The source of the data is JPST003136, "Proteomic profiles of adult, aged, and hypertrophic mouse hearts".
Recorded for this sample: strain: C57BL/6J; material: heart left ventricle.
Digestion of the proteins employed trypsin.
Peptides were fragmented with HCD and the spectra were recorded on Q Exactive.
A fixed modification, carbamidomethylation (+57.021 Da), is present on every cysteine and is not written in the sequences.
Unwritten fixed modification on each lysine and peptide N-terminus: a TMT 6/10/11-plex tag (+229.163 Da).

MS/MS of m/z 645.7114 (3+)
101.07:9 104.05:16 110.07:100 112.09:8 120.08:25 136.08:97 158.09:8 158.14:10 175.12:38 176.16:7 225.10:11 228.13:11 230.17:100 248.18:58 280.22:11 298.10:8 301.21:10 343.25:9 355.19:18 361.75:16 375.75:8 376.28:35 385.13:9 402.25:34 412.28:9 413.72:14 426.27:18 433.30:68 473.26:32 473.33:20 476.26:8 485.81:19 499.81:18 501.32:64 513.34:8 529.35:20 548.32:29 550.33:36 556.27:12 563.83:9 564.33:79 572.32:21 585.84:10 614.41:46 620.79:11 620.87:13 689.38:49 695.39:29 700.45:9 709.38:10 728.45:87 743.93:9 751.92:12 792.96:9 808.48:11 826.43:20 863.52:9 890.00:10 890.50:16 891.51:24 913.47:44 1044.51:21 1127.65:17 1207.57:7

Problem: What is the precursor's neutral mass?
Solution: Result 1934.112 Da; calc: (m/z − 1.00728) × 3.

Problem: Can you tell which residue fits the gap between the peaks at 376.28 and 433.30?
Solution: The spacing of 57.02 matches glycine (G), whose residue mass is 57.02.

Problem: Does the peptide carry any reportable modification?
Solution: No.

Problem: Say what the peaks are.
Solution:
120.08  F immonium
136.08  Y immonium
230.17  cleaved tag
375.75  b2(2+)
376.28  y1
426.27  b3(2+)
433.30  y2
499.81  b4(2+)
548.32  y3
564.33  b5(2+)
620.87  b6(2+)
695.39  y4
751.92  b8(2+)
808.48  y5
1127.65  b5

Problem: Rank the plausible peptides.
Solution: KYTFEIFDGK
Est. probability: 0.99

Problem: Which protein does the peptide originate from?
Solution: Myomesin 2 (Myom2, Q14BI5), residues 1300 to 1309.

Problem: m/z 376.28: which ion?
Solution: Ion: y1. m/z: 376.28. Corresponds to the last residue (K), charge 1+.